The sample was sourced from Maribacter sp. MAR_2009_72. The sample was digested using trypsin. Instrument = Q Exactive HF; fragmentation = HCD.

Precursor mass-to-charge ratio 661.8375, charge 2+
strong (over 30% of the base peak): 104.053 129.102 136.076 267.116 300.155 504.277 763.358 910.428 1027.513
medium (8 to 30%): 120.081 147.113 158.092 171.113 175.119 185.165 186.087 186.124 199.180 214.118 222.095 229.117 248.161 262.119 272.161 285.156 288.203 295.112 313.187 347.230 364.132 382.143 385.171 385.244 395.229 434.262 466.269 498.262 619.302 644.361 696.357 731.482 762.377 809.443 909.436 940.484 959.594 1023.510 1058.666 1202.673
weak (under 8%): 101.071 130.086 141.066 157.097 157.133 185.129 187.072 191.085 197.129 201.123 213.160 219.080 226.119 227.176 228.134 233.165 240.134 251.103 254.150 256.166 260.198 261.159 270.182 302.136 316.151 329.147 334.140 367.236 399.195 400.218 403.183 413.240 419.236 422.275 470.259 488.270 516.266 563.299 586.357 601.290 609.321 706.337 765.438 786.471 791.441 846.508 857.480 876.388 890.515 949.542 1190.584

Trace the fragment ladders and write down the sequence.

The uncharged mass of the precursor at m/z 661.8375 (2+) is 1321.660 Da.

y ladder as read from the C-terminus, with water plus a proton (19.018) as the base:
y1 175.119: +156.101 = R
y2 288.203: +113.084 = L/I
y4 504.277: +216.074 = possibly C + L/I, or D + T, or E + S (order not shown)
y5 619.302: +115.025 = possibly D
y6 706.337: +87.035 = S
y7 763.358: +57.021 = G
y8 910.428: +147.070 = F
y9 1023.510: +113.082 = L/I
Difference between MH+ and the last y ion: 299.16 = possibly L/I + W (order not shown)

In the b series, reading runs from the N-terminus and begins at a proton (1.007):
b? 187.072: +186.065 = possibly W, or A + D, or E + G (order not shown)
b? 300.155: +113.083 = L/I
b? 413.240: +113.085 = L/I

Reading, N- to C-terminus: (186.065 Da)LLFGS(115.025 Da)(216.074 Da)LR (unresolved stretches are given as masses). L stands for leucine or isoleucine, which have the same mass.

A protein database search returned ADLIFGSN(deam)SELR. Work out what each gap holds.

186.065 Da is AD, whose residues add up to 186.064.
115.025 Da is N(deam), whose residues add up to 115.027.
216.074 Da is SE, whose residues add up to 216.075.
The peptide's calculated mass is 1321.651 Da.

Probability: 99%
Fragment annotation: 175.119: y1; 288.203: y2; 504.277: y4; 619.302: y5; 706.337: y6; 763.358: y7; 910.428: y8; 1023.510: y9; 187.072: b2; 300.155: b3; 413.240: b4; 158.092: y1-NH3; 400.218: y3-NH3; 601.290: y5-H2O; 395.229: b4-H2O; 272.161: a3; 385.244: a4; 120.081: Imm-F